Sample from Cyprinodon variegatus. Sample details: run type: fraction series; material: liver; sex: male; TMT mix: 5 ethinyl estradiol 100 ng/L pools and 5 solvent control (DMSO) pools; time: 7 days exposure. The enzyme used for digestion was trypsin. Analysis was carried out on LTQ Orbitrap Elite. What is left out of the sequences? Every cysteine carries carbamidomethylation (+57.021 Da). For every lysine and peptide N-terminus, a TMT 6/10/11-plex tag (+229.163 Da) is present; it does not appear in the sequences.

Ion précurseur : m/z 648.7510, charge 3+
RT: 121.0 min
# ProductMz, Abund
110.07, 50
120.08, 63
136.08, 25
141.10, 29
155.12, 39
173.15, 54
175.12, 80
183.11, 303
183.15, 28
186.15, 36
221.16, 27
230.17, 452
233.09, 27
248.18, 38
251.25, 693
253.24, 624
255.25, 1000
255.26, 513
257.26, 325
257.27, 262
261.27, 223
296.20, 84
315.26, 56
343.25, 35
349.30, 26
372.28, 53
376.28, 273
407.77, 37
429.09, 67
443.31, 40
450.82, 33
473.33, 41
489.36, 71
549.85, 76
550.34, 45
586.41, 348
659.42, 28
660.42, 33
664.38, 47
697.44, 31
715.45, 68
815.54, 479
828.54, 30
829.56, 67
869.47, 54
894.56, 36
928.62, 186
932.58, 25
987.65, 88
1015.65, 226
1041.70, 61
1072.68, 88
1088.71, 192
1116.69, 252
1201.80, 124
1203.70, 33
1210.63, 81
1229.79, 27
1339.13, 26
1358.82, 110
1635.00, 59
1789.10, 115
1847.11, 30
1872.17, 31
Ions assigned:
230.17  whole tag
315.26  a1
343.25  b1
376.28  y1
489.36  y2
549.85  b6-H2O++
550.34  b6-NH3++
586.41  y3
697.44  y4-H2O
715.45  y4
815.54  b3
828.54  y5
928.62  b4
987.65  a5
1015.65  b5
1201.80  a7
1229.79  b7
1358.82  b8
Sequences that fit:
#1 LKDISTLEPLK (strong)
Formula: C81[13C]12H161N16[15N]3O24
Calculated monoisotopic mass: 1943.2275 Da
Explained intensity: 31%
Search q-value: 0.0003
Order not fixed by the main ion series: K2-D3